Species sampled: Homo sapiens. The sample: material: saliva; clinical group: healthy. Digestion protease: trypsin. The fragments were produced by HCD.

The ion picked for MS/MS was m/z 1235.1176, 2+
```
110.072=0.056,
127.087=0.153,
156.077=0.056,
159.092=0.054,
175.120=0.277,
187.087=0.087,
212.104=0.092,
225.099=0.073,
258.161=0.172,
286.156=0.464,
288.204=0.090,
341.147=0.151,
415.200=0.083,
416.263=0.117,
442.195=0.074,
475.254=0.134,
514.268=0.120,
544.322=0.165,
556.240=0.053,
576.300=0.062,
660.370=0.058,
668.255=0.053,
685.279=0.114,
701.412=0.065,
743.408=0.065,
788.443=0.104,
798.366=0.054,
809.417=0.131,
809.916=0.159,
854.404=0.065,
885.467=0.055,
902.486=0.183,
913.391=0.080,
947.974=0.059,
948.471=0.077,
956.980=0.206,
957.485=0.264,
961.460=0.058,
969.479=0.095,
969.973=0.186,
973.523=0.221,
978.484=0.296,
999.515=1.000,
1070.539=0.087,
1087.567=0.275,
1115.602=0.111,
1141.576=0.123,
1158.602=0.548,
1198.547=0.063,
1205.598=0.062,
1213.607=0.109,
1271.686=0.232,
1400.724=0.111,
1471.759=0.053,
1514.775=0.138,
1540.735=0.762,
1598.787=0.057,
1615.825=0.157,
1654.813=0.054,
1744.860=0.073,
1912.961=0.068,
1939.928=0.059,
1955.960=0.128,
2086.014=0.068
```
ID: VWLDPNETNEIANANSR(+0.98)QQIR
How sure: very high, 99%
Modified residues: citrullination on R17 | Calculated monoisotopic mass: 2468.2044 Da | Matched intensity: 55% | Protein's organism: Homo sapiens | Neutral mass: 2468.221 Da
Identified fragments: 175.120 [y1], 288.204 [y2], 416.263 [y3], 544.322 [y4], 701.412 [y5], 788.443 [y6], 902.486 [y7], 973.523 [y8], 1087.567 [y9], 1158.602 [y10], 1271.686 [y11], 1400.724 [y12], 1514.775 [y13], 1615.825 [y14], 1744.860 [y15], 1955.960 [y17], 978.484 [y17++], 286.156 [b2], 514.268 [b4], 854.404 [b7], 1198.547 [b10], 1070.539 [y9-NH3], 1141.576 [y10-NH3], 1598.787 [y14-NH3], 969.479 [y17-H2O++], 969.973 [y17-NH3++], 258.161 [a2], 212.104 [internal-PN], 341.147 [internal-PNE], 415.200 [internal-WLD], 442.195 [internal-PNET], 556.240 [internal-PNETN], 685.279 [internal-PNETNE], 159.092 [immonium W]